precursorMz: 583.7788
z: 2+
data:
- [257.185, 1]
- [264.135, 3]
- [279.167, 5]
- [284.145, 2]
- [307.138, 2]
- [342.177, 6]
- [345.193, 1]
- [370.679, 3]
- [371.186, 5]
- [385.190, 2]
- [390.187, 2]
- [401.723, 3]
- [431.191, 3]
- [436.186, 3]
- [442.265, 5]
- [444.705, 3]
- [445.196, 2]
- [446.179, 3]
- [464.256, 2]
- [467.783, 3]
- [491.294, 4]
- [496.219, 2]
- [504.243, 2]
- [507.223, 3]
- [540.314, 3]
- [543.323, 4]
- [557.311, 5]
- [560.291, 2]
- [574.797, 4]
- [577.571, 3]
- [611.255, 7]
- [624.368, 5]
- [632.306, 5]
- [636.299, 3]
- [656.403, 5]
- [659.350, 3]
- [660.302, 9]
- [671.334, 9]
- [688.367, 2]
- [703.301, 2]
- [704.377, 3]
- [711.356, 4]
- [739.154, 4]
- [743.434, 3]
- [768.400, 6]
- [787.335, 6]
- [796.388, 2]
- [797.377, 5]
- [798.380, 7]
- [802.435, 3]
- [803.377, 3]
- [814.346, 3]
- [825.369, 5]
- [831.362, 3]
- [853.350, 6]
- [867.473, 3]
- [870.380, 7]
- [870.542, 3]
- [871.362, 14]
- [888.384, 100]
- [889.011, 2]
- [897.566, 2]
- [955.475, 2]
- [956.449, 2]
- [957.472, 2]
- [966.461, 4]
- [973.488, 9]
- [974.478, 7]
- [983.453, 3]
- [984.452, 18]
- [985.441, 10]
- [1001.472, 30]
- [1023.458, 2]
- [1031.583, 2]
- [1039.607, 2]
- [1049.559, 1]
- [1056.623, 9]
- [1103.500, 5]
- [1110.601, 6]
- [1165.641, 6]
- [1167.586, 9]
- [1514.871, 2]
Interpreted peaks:
279.167: y2
496.219: y4
611.255: y5
825.369: y6
342.177: b3
671.334: b5
831.362: b6
888.384: b7
444.705: b7(2+)
1001.472: b8
814.346: b6-NH3
870.380: b7-H2O
871.362: b7-NH3
436.186: b7-NH3(2+)
983.453: b8-H2O
984.452: b8-NH3
442.265: NLK[+86.0368] internal
Peptide matches: {"NNLK[+86.0368]DC[+57.0215]GLF": "85%"}
Modifications: hydroxyisobutyrylation on K4 and carbamidomethylation on C6
Calculated monoisotopic mass: 1165.5438 Da
Precursor neutral mass: 1165.543 Da
Order not shown by the fragments: N1-L3

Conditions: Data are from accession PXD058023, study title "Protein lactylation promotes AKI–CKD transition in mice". Sample organism: Mus musculus. Experimental condition: material: kidney. The peptides come from proteins digested with trypsin. Note that the instrument was timsTOF Pro. Note that fragments of known charge are reported as if singly charged.